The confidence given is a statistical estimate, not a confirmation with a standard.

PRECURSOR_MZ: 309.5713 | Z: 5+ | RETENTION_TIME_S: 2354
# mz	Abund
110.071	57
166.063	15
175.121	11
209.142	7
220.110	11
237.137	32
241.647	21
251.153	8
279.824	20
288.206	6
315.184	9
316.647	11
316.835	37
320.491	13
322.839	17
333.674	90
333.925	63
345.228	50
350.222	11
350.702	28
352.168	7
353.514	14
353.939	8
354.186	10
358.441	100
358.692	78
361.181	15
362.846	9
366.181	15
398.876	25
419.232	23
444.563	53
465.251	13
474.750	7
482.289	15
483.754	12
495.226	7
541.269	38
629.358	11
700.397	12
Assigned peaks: 110.07 is imm(H); 444.56 is y11+++; 345.23 is y3; 541.27 is y9++; 237.14 is int. VH; 350.70 is y6++; 398.88 is y10+++; 419.23 is y7++; 241.65 is y4++; 279.82 is y7+++; 322.84 is y8+++; 366.18 is int. HLD; 482.29 is y4; 361.18 is y9+++; 465.25 is int. VHLD; 483.75 is y8++; 700.40 is y6; 629.36 is y5; 175.12 is y1; 350.22 is b3; 315.18 is y5++; 251.15 is int. HL; 474.75 is y8-H2O++; 209.14 is int. VH-CO; 495.23 is int. HLDE; 288.21 is y2
Proposed sequence: LVHLDEHAFHGLR
Reliability: confident, 99%
Alternatives: -
Modifications: none; Molecular formula: C70H106N22O18; Calculated mass: 1542.8055 Da; Error: +9.4 ppm; Bond coverage: 11 of 12; Protein match: Amphoterin-induced protein 3 (AMIGO3, Q86WK7); Location: 145-157; Order taken from the database: L1-V2

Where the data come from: The sample is from Homo sapiens. The proteins underwent trypsin digestion. Fragmented using HCD.